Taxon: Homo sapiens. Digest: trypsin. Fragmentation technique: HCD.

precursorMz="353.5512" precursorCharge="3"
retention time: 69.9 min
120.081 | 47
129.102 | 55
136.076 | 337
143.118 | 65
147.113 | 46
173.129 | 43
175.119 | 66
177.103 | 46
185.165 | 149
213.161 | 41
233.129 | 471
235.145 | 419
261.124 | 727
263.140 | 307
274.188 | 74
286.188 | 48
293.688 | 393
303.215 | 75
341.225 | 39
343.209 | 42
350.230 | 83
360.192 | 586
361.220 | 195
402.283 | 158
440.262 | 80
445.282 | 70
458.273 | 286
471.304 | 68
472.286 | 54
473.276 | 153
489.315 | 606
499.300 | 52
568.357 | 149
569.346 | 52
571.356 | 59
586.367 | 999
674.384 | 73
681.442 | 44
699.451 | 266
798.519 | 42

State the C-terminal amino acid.
Lysine, symbol K.

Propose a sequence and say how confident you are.
PYVLPSVRK
Estimated confidence: very strong

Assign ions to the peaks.
y1 +K = 147.113 | y2 +R = 303.215 | y3 +V = 402.283 | y4 +S = 489.315 | y5 +P = 586.367 | y5(2+) = 293.688 | y6 +L = 699.451 | y6(2+) = 350.230 | y7 +V = 798.519 | b2 +PY = 261.124 | b3 +V = 360.192 | b4 +L = 473.276 | y1-H2O = 129.102 | y2-NH3 = 286.188 | y4-H2O = 471.304 | y4-NH3 = 472.286 | y5-H2O = 568.357 | y5-NH3 = 569.346 | y6-H2O = 681.442 | y6-H2O(2+) = 341.225 | a2 = 233.129 | a4 = 445.282 | internal VL-CO = 185.165 | internal VL = 213.161 | internal YV-CO = 235.145 | internal YV = 263.140 | internal SVR = 343.209 | internal PSVR = 440.262 | immonium Y = 136.076

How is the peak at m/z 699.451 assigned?
The ion observed at m/z 699.451 is y6. It represents the last 6 residues (LPSVRK), charge 1+.

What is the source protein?
Aspartate aminotransferase, mitochondrial (GOT2, P00505), residues 74 to 82.

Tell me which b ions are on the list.
b2, b3 and b4.